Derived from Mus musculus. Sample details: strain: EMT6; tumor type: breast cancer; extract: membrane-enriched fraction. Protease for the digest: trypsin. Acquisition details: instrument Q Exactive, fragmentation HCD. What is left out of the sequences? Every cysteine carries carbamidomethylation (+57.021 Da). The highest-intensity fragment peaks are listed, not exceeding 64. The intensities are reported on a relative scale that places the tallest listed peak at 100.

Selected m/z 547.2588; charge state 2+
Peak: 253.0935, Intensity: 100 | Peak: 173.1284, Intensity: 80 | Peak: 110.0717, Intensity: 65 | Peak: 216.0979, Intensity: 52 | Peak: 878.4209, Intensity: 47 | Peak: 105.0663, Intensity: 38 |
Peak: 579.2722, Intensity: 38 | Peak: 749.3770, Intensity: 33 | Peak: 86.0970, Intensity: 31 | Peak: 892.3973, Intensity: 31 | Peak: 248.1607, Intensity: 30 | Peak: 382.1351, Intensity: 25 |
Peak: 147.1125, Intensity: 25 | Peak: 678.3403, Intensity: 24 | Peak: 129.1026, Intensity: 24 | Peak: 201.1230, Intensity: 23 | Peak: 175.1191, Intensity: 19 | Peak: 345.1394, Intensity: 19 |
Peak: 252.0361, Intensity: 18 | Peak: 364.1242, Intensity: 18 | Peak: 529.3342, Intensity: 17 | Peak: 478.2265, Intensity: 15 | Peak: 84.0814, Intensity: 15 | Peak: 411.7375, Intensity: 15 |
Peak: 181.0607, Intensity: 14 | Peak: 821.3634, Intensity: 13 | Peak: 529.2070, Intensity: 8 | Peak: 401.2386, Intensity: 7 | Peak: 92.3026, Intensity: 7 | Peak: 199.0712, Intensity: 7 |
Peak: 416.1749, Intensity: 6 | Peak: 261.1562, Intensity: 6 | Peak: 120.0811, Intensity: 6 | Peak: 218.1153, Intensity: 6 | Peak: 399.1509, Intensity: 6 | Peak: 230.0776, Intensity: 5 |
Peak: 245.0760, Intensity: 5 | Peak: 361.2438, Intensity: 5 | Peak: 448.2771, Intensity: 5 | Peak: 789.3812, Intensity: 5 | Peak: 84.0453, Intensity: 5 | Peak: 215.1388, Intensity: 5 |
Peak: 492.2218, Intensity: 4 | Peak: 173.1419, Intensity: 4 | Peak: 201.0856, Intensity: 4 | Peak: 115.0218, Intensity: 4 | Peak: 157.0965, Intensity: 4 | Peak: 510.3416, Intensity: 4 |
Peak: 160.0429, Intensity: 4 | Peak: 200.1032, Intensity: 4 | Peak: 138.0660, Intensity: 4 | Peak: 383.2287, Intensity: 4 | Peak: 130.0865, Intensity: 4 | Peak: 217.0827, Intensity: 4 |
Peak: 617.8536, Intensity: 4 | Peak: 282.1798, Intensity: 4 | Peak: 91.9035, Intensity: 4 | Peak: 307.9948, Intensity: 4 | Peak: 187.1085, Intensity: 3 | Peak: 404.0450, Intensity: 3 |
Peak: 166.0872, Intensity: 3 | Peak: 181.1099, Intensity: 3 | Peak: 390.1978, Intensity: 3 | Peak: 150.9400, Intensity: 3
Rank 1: SQEAVTSSER
P(correct): 0.99
Theoretical neutral mass: 1092.5047 Da
Mass error: -1.5 ppm
Backbone bonds with an ion: 6 of 9
Protein's organism: Mus musculus
Measured neutral mass: 1092.503 Da
Order taken from the database: S1-Q2, S7-E9
Fragment annotation:
Peak: 253.0935, Intensity: 100 (?) | Peak: 173.1284, Intensity: 80 (?) | Peak: 110.0717, Intensity: 65 (?) | Peak: 216.0979, Intensity: 52 (b2) | Peak: 878.4209, Intensity: 47 (y8) | Peak: 105.0663, Intensity: 38 (?) |
Peak: 579.2722, Intensity: 38 (y5) | Peak: 749.3770, Intensity: 33 (y7) | Peak: 86.0970, Intensity: 31 (?) | Peak: 892.3973, Intensity: 31 (?) | Peak: 248.1607, Intensity: 30 (?) | Peak: 382.1351, Intensity: 25 (?) |
Peak: 147.1125, Intensity: 25 (?) | Peak: 678.3403, Intensity: 24 (y6) | Peak: 129.1026, Intensity: 24 (?) | Peak: 201.1230, Intensity: 23 (?) | Peak: 175.1191, Intensity: 19 (y1) | Peak: 345.1394, Intensity: 19 (b3) |
Peak: 252.0361, Intensity: 18 (?) | Peak: 364.1242, Intensity: 18 (?) | Peak: 529.3342, Intensity: 17 (?) | Peak: 478.2265, Intensity: 15 (y4) | Peak: 84.0814, Intensity: 15 (?) | Peak: 411.7375, Intensity: 15 (?) |
Peak: 181.0607, Intensity: 14 (?) | Peak: 821.3634, Intensity: 13 (?) | Peak: 529.2070, Intensity: 8 (?) | Peak: 401.2386, Intensity: 7 (?) | Peak: 92.3026, Intensity: 7 (?) | Peak: 199.0712, Intensity: 7 (b2-17) |
Peak: 416.1749, Intensity: 6 (b4) | Peak: 261.1562, Intensity: 6 (?) | Peak: 120.0811, Intensity: 6 (?) | Peak: 218.1153, Intensity: 6 (?) | Peak: 399.1509, Intensity: 6 (b4-17) | Peak: 230.0776, Intensity: 5 (?) |
Peak: 245.0760, Intensity: 5 (?) | Peak: 361.2438, Intensity: 5 (?) | Peak: 448.2771, Intensity: 5 (?) | Peak: 789.3812, Intensity: 5 (?) | Peak: 84.0453, Intensity: 5 (imm E-18) | Peak: 215.1388, Intensity: 5 (?) |
Peak: 492.2218, Intensity: 4 (?) | Peak: 173.1419, Intensity: 4 (?) | Peak: 201.0856, Intensity: 4 (?) | Peak: 115.0218, Intensity: 4 (?) | Peak: 157.0965, Intensity: 4 (?) | Peak: 510.3416, Intensity: 4 (?) |
Peak: 160.0429, Intensity: 4 (?) | Peak: 200.1032, Intensity: 4 (?) | Peak: 138.0660, Intensity: 4 (?) | Peak: 383.2287, Intensity: 4 (?) | Peak: 130.0865, Intensity: 4 (?) | Peak: 217.0827, Intensity: 4 (?) |
Peak: 617.8536, Intensity: 4 (?) | Peak: 282.1798, Intensity: 4 (?) | Peak: 91.9035, Intensity: 4 (?) | Peak: 307.9948, Intensity: 4 (?) | Peak: 187.1085, Intensity: 3 (?) | Peak: 404.0450, Intensity: 3 (?) |
Peak: 166.0872, Intensity: 3 (?) | Peak: 181.1099, Intensity: 3 (?) | Peak: 390.1978, Intensity: 3 (?) | Peak: 150.9400, Intensity: 3 (?)